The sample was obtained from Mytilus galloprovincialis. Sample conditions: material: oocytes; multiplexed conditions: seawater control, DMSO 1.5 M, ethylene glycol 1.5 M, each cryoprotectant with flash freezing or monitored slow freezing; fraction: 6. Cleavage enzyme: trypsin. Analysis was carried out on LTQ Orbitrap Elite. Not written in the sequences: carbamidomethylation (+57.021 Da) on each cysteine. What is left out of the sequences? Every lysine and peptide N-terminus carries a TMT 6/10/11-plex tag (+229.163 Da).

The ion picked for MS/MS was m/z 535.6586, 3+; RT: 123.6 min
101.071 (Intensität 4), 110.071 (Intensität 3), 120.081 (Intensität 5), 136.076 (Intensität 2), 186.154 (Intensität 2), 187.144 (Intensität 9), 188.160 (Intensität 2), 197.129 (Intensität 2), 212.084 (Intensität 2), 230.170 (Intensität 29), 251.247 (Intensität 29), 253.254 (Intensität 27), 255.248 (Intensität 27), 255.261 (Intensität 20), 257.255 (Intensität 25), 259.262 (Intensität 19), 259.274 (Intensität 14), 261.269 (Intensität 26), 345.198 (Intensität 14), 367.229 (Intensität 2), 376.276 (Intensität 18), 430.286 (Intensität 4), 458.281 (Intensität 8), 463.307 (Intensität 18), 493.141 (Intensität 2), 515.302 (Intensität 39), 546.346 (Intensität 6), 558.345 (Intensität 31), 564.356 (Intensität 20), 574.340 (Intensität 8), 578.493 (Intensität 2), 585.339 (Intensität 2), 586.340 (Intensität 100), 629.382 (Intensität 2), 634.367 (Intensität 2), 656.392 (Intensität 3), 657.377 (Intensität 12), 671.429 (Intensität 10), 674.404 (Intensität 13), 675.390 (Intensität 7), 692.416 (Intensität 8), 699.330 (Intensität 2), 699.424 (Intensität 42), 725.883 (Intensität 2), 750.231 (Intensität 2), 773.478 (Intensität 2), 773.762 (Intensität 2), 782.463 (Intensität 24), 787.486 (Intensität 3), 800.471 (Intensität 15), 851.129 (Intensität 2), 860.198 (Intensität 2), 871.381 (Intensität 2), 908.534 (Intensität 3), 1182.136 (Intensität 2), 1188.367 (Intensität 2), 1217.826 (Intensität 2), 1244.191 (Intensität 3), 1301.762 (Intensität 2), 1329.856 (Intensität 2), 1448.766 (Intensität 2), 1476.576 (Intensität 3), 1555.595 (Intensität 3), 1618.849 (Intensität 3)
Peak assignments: immonium Q (101.071); cleaved tag (230.170); b1 (345.198); y1 (376.276); a2 (430.286); b2 (458.281); y2 (463.307); b3 (515.302); y3-H2O (546.346); a4 (558.345); y3 (564.356); b4 (586.340); a5 (671.429); y4-H2O (674.404); y4-NH3 (675.390); y4 (692.416); b5 (699.424); b6-H2O (782.463); y5-H2O (787.486); b6 (800.471)
Interpretation: DLGALTLQTSK (prob. 0.99)
Modifications: only the fixed ones
Share of listed intensity explained: 58%
Backbone bonds with an ion: 10 of 10
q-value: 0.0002
Protein: Profilin (MGAL_10B041021, A0A8B6FT25)
Protein's organism: Mytilus galloprovincialis
Precursor neutral mass: 1603.954 Da